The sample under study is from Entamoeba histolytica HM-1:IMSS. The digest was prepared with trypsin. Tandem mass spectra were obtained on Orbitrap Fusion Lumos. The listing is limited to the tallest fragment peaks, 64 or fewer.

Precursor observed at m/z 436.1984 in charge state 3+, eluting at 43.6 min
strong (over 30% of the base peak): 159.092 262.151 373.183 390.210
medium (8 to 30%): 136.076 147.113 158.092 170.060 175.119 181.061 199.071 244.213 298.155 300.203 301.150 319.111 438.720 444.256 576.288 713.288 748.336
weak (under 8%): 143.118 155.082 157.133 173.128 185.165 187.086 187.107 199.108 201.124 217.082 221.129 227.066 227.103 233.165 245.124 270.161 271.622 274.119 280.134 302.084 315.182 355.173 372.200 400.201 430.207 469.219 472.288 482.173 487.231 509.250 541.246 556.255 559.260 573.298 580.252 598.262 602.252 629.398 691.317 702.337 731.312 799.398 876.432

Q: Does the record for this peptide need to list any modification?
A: No modification to report.

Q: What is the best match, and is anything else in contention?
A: {"EDWKGDWQSR": 0.99}

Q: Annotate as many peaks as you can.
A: 158.09 y1-NH3, 159.09 immonium W, 175.12 y1, 217.08 a2, 227.07 b2-H2O, 245.12 y2-NH3, 262.15 y2, 301.15 int(KGD), 315.18 int(WK), 372.20 y3-H2O, 373.18 y3-NH3, 390.21 y3, 430.21 y7-NH3^2, 438.72 y7^2, 487.23 int(DWKG), 541.25 b4-H2O, 576.29 y4, 598.26 b5-H2O, 691.32 y5, 713.29 b6-H2O, 748.34 y6, 876.43 y7